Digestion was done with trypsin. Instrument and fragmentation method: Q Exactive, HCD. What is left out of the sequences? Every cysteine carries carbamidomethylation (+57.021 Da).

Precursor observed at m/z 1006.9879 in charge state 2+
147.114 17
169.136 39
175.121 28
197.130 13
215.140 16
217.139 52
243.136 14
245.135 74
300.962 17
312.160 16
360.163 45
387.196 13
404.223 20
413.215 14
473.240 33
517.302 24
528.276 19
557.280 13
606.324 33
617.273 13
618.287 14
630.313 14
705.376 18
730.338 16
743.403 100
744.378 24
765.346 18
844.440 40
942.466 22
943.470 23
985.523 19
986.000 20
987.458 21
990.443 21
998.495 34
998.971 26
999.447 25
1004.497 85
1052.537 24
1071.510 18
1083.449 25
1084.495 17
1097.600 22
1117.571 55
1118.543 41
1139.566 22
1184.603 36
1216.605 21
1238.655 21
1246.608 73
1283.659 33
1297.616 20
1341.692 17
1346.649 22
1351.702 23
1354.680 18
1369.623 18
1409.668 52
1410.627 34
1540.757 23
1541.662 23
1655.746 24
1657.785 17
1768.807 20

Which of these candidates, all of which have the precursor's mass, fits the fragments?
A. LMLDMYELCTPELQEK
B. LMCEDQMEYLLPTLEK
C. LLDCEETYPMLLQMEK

(A)

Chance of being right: 0.99
Labelled peaks:
m/z 147.11: y1
m/z 217.14: a2
m/z 245.14: b2
m/z 360.16: int MLD
m/z 387.20: y3-NH3
m/z 404.22: y3
m/z 473.24: b4
m/z 517.30: y4
m/z 743.40: y6
m/z 844.44: y7
m/z 987.46: y8-NH3
m/z 1004.50: y8
m/z 1117.57: y9
m/z 1246.61: y10
m/z 1409.67: y11
m/z 1655.75: y13
m/z 1768.81: y14